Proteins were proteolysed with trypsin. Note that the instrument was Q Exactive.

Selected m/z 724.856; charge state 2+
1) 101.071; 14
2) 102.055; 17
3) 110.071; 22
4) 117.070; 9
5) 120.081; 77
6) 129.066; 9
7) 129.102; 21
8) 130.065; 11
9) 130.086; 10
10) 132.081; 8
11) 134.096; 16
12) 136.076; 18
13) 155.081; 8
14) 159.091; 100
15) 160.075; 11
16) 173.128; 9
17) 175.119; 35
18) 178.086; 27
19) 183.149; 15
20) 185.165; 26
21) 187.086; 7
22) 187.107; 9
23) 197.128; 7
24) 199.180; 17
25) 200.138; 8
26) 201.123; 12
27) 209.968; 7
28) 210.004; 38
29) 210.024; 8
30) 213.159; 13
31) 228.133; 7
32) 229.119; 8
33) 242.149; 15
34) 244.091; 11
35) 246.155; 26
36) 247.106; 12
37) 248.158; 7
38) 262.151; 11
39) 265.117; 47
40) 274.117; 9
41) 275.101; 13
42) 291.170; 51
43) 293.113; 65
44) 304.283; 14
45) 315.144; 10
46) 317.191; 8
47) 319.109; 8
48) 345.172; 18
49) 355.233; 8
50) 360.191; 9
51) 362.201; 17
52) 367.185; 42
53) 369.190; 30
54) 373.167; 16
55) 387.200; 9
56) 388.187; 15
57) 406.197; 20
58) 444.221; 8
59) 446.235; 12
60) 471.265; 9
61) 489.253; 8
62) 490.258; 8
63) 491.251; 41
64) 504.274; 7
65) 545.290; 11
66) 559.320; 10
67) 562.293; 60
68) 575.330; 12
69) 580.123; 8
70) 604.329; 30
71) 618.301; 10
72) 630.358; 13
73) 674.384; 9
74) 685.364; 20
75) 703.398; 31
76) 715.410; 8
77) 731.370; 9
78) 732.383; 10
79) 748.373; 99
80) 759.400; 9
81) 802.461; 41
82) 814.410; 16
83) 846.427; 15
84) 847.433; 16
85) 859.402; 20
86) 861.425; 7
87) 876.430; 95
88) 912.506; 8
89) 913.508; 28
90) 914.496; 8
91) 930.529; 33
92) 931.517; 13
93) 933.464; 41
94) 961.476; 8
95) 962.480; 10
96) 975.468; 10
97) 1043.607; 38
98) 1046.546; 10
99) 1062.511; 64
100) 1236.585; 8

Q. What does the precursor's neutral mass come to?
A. Multiplying (m/z − 1.00728) by 2 gives a neutral mass of 1447.697 Da.

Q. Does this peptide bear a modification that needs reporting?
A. None to report.

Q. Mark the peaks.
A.
m/z 175.119: y1
m/z 262.151: y2
m/z 491.251: y4
m/z 562.293: y5
m/z 748.373: y6
m/z 876.430: y7
m/z 1062.511: y8
m/z 201.123: b2
m/z 387.200: b3
m/z 859.402: y7-NH3
m/z 369.190: b3-H2O
m/z 173.128: a2
m/z 101.071: immonium Q
m/z 159.091: immonium W

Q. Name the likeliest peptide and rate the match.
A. {"LSWWQWATQSR": "99%"}